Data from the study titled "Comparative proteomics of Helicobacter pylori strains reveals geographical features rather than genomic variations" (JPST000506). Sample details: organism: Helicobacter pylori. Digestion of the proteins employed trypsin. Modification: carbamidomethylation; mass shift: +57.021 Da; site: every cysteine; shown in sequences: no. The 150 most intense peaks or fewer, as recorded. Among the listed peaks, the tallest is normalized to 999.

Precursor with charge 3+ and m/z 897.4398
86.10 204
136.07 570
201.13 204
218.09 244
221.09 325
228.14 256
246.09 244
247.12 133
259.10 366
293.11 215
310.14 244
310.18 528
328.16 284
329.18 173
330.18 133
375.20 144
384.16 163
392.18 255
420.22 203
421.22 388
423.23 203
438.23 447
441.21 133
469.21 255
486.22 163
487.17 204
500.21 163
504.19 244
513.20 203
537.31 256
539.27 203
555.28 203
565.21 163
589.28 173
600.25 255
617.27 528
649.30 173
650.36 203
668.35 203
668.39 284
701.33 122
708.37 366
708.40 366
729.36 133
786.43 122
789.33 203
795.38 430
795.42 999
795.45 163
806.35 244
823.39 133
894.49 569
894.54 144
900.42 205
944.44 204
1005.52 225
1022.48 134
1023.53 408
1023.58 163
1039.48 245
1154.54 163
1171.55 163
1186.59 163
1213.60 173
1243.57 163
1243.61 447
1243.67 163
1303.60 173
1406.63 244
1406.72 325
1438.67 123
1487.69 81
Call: NMSGNLPETINIYGYEVSGNVQYK, probability 0.90
Modified residues: none
Elemental formula: C118H180N30O40S
Monoisotopic mass: 2689.2694 Da
Intensity explained: 52%
Backbone bonds with an ion: 14 of 23
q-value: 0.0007
Precursor neutral mass: 2689.298 Da
Peak labels: imm L/I = 86.10 | imm Y = 136.07 | a_2 = 218.09 | b_2 = 246.09 | int. PET-H2O = 310.14 | y_2 = 310.18 | int. PET = 328.16 | int. YEV = 392.18 | y_3-NH3 = 421.22 | y_3 = 438.23 | b_5-NH3 = 487.17 | b_5 = 504.19 | int. YGYE = 513.20 | y_4 = 537.31 | int. PETIN = 555.28 | b_6-NH3 = 600.25 | b_6 = 617.27 | y_6 = 708.37 | y_7 = 795.42 | y_8 = 894.49 | b_9 = 944.44 | y_9-H2O = 1005.52 | y_9 = 1023.53 | b_10-H2O = 1039.48 | b_11-NH3 = 1154.54 | b_11 = 1171.55 | y_10 = 1186.59 | y_11 = 1243.61 | b_14-NH3 = 1487.69